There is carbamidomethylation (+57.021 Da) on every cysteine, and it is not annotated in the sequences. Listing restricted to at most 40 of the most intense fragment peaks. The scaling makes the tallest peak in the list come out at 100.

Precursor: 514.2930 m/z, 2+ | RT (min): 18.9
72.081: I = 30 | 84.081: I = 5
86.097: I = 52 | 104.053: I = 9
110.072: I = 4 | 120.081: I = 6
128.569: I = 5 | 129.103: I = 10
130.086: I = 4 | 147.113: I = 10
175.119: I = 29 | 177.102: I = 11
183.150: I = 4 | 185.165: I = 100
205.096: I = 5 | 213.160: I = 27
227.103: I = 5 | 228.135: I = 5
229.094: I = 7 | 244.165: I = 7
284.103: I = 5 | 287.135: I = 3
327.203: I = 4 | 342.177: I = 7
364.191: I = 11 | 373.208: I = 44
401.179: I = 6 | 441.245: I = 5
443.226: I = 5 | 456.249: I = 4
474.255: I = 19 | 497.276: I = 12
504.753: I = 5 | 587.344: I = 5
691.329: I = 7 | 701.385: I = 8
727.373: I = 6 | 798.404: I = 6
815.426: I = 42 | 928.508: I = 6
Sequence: VINNITPEK
Confidence in the match: 99%
Mods: none | Calculated mass: 1026.5710 Da | Backbone bonds with an ion: 7 of 8 | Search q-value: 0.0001 | From protein: Uncharacterized protein (PSYICH_LOCUS3200, A0A9P0CL25) | Observed mass: 1026.571 Da
Peak labels: 72.081 (imm. V) | 84.081 (imm. K-17) | 86.097 (imm. L/I) | 129.103 (y1-18) | 130.086 (y1-17) | 147.113 (y1) | 185.165 (a2) | 213.160 (b2) | 227.103 (int. PE) | 228.135 (int. IN) | 229.094 (int. NN) | 327.203 (b3) | 342.177 (int. INN) | 373.208 (y3) | 441.245 (b4) | 443.226 (int. NNIT) | 456.249 (y4-18) | 474.255 (y4) | 587.344 (y5) | 701.385 (y6) | 798.404 (y7-17) | 815.426 (y7) | 928.508 (y8)

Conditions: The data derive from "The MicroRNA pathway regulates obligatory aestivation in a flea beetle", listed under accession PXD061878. The biological material was derived from Psylliodes chrysocephalus. The sample: material: whole body, adult females (pool of 4). Enzymatic digestion was performed using trypsin. Measured on Q Exactive (HCD).